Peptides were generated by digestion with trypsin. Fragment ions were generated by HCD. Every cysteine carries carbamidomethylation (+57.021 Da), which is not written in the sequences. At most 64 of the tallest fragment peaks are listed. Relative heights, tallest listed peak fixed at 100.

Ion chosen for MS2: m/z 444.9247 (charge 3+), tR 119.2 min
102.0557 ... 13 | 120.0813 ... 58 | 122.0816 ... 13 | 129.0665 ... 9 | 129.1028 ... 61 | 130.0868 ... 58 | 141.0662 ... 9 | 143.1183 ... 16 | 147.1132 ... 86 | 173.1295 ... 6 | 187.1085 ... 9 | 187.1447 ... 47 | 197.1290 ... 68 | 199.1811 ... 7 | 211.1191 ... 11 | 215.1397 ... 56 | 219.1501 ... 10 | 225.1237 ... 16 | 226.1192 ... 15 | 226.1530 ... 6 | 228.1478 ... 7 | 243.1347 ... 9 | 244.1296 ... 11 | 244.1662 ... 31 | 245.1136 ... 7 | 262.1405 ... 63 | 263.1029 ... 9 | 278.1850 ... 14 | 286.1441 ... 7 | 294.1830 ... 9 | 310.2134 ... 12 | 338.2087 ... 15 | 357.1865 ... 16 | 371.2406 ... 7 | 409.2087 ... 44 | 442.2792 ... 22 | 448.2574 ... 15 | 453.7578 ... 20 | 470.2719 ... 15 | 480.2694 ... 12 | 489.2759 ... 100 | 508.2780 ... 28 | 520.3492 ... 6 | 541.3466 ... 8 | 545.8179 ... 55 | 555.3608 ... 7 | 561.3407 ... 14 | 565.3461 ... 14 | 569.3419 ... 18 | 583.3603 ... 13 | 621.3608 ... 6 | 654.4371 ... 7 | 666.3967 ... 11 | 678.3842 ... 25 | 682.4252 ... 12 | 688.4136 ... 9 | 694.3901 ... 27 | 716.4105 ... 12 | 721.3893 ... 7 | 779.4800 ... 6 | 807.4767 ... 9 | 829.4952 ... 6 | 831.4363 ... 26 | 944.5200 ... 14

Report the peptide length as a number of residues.
Residue count: 11.

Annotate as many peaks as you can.
147.1132: y1 +K
262.1405: y2 +D
409.2087: y3 +F
508.2780: y4 +V
621.3608: y5 +I
453.7578: y7++ +RE
489.2759: y8++ +A
545.8179: y9++ +I
243.1347: b2 +EL
583.3603: b5 +IAR
129.1028: y1-H2O
130.0868: y1-NH3
244.1296: y2-H2O
245.1136: y2-NH3
480.2694: y8-H2O++
225.1237: b2-H2O
338.2087: b3-H2O
565.3461: b5-H2O
694.3901: b6-H2O
807.4767: b7-H2O
102.0557: a1
215.1397: a2
555.3608: a5
228.1478: AR internal
263.1029: FD internal
357.1865: ARE internal
470.2719: IARE internal
120.0813: Imm-F

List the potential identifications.
ELIAREIVFDK
ID confidence: confident, 99%

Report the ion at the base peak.
That's y8++ at m/z 489.2759, in other words the last 8 residues (AREIVFDK), charge 2+.